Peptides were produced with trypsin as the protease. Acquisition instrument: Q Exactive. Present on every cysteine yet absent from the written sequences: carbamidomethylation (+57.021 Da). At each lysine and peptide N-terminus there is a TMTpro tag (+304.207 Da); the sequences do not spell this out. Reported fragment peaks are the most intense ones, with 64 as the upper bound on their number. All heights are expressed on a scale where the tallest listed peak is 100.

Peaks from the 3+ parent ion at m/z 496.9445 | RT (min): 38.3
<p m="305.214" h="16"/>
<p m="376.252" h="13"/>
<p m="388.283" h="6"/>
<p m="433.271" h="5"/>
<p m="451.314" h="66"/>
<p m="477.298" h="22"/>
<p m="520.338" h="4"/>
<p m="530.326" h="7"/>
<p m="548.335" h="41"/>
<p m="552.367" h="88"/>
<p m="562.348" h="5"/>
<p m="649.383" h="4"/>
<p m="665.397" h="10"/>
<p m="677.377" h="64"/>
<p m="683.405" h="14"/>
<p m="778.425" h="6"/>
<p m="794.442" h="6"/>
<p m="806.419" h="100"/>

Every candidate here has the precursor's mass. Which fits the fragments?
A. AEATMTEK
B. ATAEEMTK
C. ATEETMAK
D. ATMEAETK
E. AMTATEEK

Pick B, ATAEEMTK.

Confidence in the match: confident, 99%
What each peak is: tag ion at 305.21, b1 at 376.25, y1 at 451.31, b2 at 477.30, a3 at 520.34, b3-H2O at 530.33, b3 at 548.34, y2 at 552.37, a4 at 649.38, y3-H2O at 665.40, b4 at 677.38, y3 at 683.41, a5 at 778.43, y4-H2O at 794.44, b5 at 806.42